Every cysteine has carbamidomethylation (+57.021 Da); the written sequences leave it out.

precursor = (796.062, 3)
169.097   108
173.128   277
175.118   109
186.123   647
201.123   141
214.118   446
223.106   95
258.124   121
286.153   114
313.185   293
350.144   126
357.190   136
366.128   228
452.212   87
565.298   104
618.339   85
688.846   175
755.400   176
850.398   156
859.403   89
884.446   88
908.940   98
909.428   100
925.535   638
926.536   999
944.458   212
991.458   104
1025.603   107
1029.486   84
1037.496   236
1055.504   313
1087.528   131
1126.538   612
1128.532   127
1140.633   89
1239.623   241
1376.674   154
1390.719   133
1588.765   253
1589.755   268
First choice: NVVWAVEPDHLAGNEHCGIIR
Chance of being right: 99%
Formula: C104H160N32O31S; Calculated monoisotopic mass: 2385.1648 Da; Intensity explained: 59%; Backbone bonds with an ion: 14 of 20; Neutral mass: 2385.164 Da; Order taken from the database: N1-V2, P8-D9, G13-N14, C17-I20
Fragment matches: 175.118 is y1, 186.123 is a2, 214.118 is b2, 258.124 is WA internal, 286.153 is VW internal, 313.185 is b3, 350.144 is PDH internal, 357.190 is VWA internal, 618.339 is y5, 688.846 is y12^2, 755.400 is y6, 850.398 is y15-H2O^2, 859.403 is y15^2, 884.446 is y7, 908.940 is y16^2, 944.458 is y17^2, 1037.496 is y18^2, 1055.504 is y9, 1126.538 is y10, 1239.623 is y11, 1376.674 is y12, 1588.765 is y14, 1589.755 is y14 iso1

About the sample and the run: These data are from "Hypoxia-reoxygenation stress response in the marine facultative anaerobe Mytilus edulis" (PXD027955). Sample organism: Mytilus edulis. Experimental condition: material: digestive gland mitochondria; extract: phosphoprotein enrichment; treatment: normoxic control. Protein digestion was performed with trypsin. Recorded on Q Exactive.